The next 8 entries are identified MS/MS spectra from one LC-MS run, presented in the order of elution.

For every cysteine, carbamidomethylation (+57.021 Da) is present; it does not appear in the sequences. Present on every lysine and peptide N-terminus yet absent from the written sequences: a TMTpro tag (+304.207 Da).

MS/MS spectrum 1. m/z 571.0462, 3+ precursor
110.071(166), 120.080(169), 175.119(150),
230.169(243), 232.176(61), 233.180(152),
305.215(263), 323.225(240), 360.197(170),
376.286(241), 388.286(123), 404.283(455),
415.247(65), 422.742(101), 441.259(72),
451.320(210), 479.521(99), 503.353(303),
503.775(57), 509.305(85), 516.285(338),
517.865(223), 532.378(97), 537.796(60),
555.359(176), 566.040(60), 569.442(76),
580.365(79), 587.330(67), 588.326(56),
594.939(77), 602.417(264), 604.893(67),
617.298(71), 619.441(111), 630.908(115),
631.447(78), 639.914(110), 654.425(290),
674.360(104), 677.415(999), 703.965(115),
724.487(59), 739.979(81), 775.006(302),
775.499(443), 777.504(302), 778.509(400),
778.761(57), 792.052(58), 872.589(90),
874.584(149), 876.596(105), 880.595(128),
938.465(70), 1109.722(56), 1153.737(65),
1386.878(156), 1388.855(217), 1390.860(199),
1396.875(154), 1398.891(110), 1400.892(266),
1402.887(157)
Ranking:
#1 VVVKPEK (prob. 99%)
Mods: only the fixed ones
Precursor mass error: -3.4 ppm
Source protein: Protein PRRC2C (PRRC2C, Q9Y520)
Peak annotations:
intact tag: 305.215
a1: 376.286
b1: 404.283
y1: 451.320
b2: 503.353
b4(2+): 517.865
y4(2+): 555.359
y2: 580.365
b3: 602.417
y5(2+): 604.893
b6(2+): 630.908
internal VVK: 631.447
y6(2+): 654.425
y3: 677.415
y4: 1109.722

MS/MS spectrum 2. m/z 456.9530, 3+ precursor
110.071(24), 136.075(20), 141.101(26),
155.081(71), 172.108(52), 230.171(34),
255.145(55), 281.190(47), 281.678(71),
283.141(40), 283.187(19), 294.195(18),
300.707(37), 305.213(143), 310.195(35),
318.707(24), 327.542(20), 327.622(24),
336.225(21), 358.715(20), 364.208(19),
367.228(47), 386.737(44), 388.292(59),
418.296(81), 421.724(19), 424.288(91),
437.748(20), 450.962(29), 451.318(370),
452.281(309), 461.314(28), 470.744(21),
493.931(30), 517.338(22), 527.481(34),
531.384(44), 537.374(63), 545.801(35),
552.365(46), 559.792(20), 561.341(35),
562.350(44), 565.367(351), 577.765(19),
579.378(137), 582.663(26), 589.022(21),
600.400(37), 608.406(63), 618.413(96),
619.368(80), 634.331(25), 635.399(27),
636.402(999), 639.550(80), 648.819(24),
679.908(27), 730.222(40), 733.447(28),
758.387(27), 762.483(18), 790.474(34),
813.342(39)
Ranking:
#1 FIAPGQK (prob. 99%)
Mods: only the fixed ones
Precursor mass error: -3.7 ppm
Source protein: Asparaginyl-tRNA synthetase (NARS2, Q96I59)
Peak annotations:
internal PG: 155.081
y2-NH3(2+): 281.678
internal PGQ: 283.141
intact tag: 305.213
y4-NH3(2+): 358.715
y4(2+): 367.228
a1: 424.288
y1: 451.318
b1: 452.281
a2: 537.374
y2-NH3: 562.350
b2: 565.367
y2: 579.378
a3: 608.406
y3-NH3: 619.368
b3: 636.402
b4: 733.447
a5: 762.483
b5: 790.474

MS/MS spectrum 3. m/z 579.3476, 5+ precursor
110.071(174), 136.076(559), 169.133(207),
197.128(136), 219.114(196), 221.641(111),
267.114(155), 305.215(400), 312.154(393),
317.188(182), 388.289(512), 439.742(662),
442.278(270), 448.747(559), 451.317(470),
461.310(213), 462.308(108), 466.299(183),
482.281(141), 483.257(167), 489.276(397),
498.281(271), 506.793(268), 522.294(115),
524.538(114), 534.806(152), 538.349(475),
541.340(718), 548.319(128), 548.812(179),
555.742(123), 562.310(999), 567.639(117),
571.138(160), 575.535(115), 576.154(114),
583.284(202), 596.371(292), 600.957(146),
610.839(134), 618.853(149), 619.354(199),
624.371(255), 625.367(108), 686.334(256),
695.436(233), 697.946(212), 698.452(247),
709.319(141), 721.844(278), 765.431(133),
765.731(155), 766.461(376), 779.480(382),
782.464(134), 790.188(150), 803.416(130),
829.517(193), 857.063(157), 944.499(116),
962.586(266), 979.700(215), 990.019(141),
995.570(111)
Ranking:
#1 HVPGGGSVQIVYKPVDLSK (prob. 99%)
Mods: only the fixed ones
Precursor mass error: -1.3 ppm
Source protein: Microtubule-associated protein tau (MAPT, P10636)
Peak annotations:
immonium H: 110.071
immonium Y: 136.076
internal VP-CO: 169.133
internal VP: 197.128
b1(2+): 221.641
intact tag: 305.215
internal PVD: 312.154
b7-H2O(2+): 439.742
b1: 442.278
b7(2+): 448.747
y1: 451.317
b8-H2O(2+): 489.276
b8(2+): 498.281
y2: 538.349
b2: 541.340
b9(2+): 562.310
internal YK: 596.371
b10(2+): 618.853
b10(2+) 13C: 619.354
y13(3+): 695.436
y7(2+): 697.946
y7(2+) 13C: 698.452
y4: 766.461
y8(2+): 779.480
y6: 962.586
b8: 995.570

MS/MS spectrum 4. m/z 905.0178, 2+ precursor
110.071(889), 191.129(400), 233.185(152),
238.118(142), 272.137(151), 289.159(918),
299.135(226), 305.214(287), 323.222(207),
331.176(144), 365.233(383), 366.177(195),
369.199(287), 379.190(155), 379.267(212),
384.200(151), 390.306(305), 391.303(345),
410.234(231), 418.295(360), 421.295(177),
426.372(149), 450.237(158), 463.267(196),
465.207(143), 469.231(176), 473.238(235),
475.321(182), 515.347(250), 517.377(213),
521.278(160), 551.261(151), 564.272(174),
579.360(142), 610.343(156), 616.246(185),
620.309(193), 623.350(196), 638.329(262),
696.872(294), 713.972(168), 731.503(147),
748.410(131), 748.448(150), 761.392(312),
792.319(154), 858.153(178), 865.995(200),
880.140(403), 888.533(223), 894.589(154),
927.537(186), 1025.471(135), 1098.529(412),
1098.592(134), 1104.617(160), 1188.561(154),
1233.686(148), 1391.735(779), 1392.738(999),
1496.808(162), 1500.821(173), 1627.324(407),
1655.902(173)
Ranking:
#1 LPPVLSHPIFDNR (prob. 90%)
Mods: only the fixed ones
Precursor mass error: -3.3 ppm
Source protein: Transcription factor p65 (RELA, Q04206)
Peak annotations:
immonium H: 110.071
y2-NH3: 272.137
y2: 289.159
intact tag: 305.214
a1: 390.306
b1: 418.295
internal PIFD: 473.238
b2: 515.347
y6: 761.392
y12: 1391.735
y12 13C: 1392.738

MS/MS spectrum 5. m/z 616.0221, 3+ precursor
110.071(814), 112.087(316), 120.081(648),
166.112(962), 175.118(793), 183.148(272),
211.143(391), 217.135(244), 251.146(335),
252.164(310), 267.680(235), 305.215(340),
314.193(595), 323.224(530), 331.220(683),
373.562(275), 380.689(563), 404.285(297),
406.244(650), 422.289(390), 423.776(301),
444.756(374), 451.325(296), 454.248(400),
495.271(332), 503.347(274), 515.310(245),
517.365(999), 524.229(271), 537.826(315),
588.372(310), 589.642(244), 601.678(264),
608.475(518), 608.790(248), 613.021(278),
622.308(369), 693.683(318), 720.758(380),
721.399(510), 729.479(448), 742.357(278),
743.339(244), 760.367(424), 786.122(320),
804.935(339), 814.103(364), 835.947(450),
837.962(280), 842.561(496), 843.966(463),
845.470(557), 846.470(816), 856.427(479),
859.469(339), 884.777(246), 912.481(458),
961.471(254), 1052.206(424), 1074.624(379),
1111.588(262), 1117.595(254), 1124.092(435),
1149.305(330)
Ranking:
#1 TPLLLMLGQEDRR (prob. 90%)
Mods: only the fixed ones
Precursor mass error: -1.2 ppm
Source protein: Acylamino-acid-releasing enzyme (APEH, P13798)
Peak annotations:
immonium R-NH3: 112.087
y2(2+): 166.112
y1: 175.118
intact tag: 305.215
y2-NH3: 314.193
y2: 331.220
y6(2+): 380.689
b4: 729.479
y6-H2O: 742.357
y6-NH3: 743.339
y6: 760.367
b5: 842.561
y7-NH3: 856.427

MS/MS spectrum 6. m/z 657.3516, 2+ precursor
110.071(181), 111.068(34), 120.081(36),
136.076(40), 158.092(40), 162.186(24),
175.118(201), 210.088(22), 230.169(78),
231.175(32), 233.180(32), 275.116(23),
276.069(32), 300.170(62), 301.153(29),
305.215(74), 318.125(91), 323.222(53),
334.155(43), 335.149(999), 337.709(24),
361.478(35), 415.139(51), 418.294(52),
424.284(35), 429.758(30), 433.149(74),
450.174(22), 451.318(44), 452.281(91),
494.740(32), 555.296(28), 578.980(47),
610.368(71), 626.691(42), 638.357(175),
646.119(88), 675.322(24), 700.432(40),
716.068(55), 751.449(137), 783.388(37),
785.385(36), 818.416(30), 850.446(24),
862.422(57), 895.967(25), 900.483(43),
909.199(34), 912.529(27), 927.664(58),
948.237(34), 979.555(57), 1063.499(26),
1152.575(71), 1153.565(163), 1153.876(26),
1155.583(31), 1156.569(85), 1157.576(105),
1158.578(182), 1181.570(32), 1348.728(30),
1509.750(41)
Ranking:
#1 FWLIDCR (prob. 99%)
Mods: only the fixed ones
Precursor mass error: -2.8 ppm
Source protein: Ankyrin-2 (ANK2, Q01484)
Peak annotations:
immonium F: 120.081
y1-NH3: 158.092
y1: 175.118
internal WL: 300.170
intact tag: 305.215
y2-NH3: 318.125
y2: 335.149
a1: 424.284
y3-NH3: 433.149
y3: 450.174
b1: 452.281
a2: 610.368
b2: 638.357
b3: 751.449
y6: 862.422
b5: 979.555

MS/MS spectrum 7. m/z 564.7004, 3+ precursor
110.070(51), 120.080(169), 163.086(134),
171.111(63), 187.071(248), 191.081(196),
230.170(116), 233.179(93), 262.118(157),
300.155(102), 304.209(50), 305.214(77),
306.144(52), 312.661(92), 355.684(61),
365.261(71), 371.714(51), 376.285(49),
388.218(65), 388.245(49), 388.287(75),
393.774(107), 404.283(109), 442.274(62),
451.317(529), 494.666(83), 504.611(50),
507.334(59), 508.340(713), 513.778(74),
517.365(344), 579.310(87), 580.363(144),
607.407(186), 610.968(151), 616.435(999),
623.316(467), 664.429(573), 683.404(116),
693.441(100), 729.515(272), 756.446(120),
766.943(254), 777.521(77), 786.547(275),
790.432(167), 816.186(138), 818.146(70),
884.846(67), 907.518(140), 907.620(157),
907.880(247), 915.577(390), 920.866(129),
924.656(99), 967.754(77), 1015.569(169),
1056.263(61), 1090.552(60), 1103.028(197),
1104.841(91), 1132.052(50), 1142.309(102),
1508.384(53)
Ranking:
#1 VLVIGELGVGK (prob. 99%)
Mods: only the fixed ones
Precursor mass error: -2.9 ppm
Source protein: Ras-related protein Rab-32 (RAB32, Q13637)
Peak annotations:
internal IG: 171.111
internal GE: 187.071
internal IGE: 300.155
y3(2+): 304.209
intact tag: 305.214
a1: 376.285
b1: 404.283
y1: 451.317
y2: 508.340
b2: 517.365
y3: 607.407
b3: 616.435
y4: 664.429
b4: 729.515
y5: 777.521
b5: 786.547
b6: 915.577

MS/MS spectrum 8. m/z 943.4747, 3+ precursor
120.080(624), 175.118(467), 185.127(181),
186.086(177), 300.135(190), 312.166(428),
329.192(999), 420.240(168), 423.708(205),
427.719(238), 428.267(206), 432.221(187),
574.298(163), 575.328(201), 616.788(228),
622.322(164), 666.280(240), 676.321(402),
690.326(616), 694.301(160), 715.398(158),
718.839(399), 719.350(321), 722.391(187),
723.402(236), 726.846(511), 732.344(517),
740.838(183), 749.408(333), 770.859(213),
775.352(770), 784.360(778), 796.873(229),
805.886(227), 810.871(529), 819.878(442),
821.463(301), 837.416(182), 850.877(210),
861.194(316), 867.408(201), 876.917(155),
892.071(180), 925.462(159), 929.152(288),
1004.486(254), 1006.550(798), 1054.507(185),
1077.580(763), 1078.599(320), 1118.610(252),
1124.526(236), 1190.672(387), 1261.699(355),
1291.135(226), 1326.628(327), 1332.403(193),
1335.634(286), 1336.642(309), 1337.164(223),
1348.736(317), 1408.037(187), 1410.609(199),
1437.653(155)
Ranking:
#1 DRYDAFCFTSALAGQVFFVPGR (prob. 99%)
Mods: only the fixed ones
Precursor mass error: -1.9 ppm
Source protein: Hyaluronan and proteoglycan link protein 2 (HAPLN2, Q9GZV7)
Peak annotations:
immonium F: 120.080
y1: 175.118
internal AL: 185.127
internal GQ: 186.086
y3-NH3: 312.166
y3: 329.192
b1: 420.240
b4(2+): 427.719
internal GQVF: 432.221
y5: 575.328
b7(2+): 616.788
b8(2+): 690.326
y6: 722.391
b9(2+): 740.838
b10-H2O(2+): 775.352
b10(2+): 784.360
b11-H2O(2+): 810.871
b11(2+): 819.878
y7: 821.463
b12-H2O(2+): 867.408
b5: 925.462
b15(2+): 1004.486
y9: 1006.550
y10: 1077.580
y11: 1190.672
y12: 1261.699
y13: 1348.736

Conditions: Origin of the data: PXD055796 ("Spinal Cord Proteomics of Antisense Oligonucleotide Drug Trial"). The analysed material came from Homo sapiens. Conditions of this sample: run type: fraction series; material: spinal cord tissue; extract: high-pH reversed-phase peptide fraction; fraction: 28. Proteins were proteolysed with trypsin. The spectra come from Orbitrap Astral, and fragmentation was by HCD.